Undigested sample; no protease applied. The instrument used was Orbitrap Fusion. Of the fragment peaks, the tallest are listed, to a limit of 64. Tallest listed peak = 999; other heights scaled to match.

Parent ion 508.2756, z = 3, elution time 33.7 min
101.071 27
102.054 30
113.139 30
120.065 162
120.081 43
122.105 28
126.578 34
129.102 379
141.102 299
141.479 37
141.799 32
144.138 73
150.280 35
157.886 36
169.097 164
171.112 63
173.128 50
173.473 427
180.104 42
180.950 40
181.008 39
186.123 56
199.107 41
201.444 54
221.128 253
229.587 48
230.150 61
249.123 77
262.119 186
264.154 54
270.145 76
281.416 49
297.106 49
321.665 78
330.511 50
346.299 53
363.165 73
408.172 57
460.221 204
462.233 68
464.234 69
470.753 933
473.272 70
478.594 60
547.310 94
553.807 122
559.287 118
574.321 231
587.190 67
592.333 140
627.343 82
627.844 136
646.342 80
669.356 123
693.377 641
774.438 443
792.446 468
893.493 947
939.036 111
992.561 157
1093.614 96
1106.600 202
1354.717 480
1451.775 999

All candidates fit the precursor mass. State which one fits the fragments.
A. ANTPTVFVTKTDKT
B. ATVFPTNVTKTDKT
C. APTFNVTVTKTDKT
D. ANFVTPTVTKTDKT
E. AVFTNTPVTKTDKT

APTFNVTVTKTDKT, option C. b and y ions with a match: 7 for A, 6 for B, 14 for C, 8 for D and 7 for E.

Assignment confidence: very high
Assigned peaks:
| m/z | ion |
|---|---|
| 120.065 | y1 |
| 464.234 | y4 |
| 592.333 | y5 |
| 693.377 | y6 |
| 792.446 | y7 |
| 893.493 | y8 |
| 992.561 | y9 |
| 1106.600 | y10 |
| 553.807 | y10(2+) |
| 627.343 | y11(2+) |
| 1354.717 | y12 |
| 1451.775 | y13 |
| 169.097 | b2 |
| 270.145 | b3 |
| 102.054 | y1-H2O |
| 230.150 | y2-H2O |
| 574.321 | y5-H2O |
| 774.438 | y7-H2O |
| 669.356 | y12-NH3(2+) |
| 141.102 | a2 |
| 171.112 | internal-PT-CO |
| 199.107 | internal-PT |
| 221.128 | internal-TF-CO |
| 249.123 | internal-TF |
| 262.119 | internal-FN |
| 363.165 | internal-TFN |
| 460.221 | internal-PTFN |
| 462.233 | internal-TFNV |
| 473.272 | internal-KTDK |
| 559.287 | internal-PTFNV |
| 120.081 | imm F |